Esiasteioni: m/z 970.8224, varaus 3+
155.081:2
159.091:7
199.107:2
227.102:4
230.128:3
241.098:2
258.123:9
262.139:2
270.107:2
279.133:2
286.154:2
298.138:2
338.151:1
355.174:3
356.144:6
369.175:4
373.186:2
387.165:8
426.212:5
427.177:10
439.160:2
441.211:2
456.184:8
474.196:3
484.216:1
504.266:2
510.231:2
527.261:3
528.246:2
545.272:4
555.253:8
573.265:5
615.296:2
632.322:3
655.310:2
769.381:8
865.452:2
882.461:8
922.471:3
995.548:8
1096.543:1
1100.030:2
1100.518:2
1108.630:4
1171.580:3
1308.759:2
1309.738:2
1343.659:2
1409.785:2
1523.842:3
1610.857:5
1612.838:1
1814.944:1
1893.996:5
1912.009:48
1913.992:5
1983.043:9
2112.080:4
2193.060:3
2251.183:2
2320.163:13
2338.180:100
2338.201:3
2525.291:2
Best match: WAESVPEEAPGFSNTSLIILHQLEDK
Certainty: near certain, 99%
Elemental formula: C131H200N32O43 | Precursor error: +0.2 ppm | Explained intensity: 56% | Source protein: Nuclear pore complex protein Nup133 (NUP133, Q8WUM0) | Protein positions: 579-604 | Observed mass: 2909.445 Da | Order not fixed by the main ion series: W1-A2, P6-E7, G11-F12, S16-L17, L23-E24, D25-K26
Peaks accounted for:
mz,ion
155.08,int(PG)
159.09,imm. W
199.11,int(PE-CO)
227.10,int(PE)
230.13,a2
258.12,b2
262.14,y2
298.14,int(EAP)
356.14,int(PEE)
373.19,int(APGF)
387.17,b3
427.18,int(PEEA)
456.18,b4-H2O
474.20,b4
504.27,y4
545.27,a5
555.25,b5-H2O
573.27,b5
615.30,y5-NH3
632.32,y5
769.38,y6
882.46,y7
995.55,y8
1108.63,y9
1308.76,y11
1409.79,y12
1523.84,y13
1610.86,y14
1814.94,y16
1894.00,y17-H2O
1912.01,y17
1983.04,y18
2112.08,y19
2320.16,y21-H2O
2338.20,y21

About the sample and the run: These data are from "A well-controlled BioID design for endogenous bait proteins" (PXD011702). The sample is from Homo sapiens. Sample details: strain: HCT116; material: cells; treatment: doxorubicin and biotin; dose: doxorubicin 1 µM; biotin 50 µM; time: 24 h; medium: McCoy's 5A with dialyzed FBS; extract: streptavidin enrichment of biotinylated proteins. Cleavage enzyme: trypsin. Run on Q Exactive. These are deconvoluted peaks, so an ion of higher charge, the precursor included, can appear at its 1+ m/z.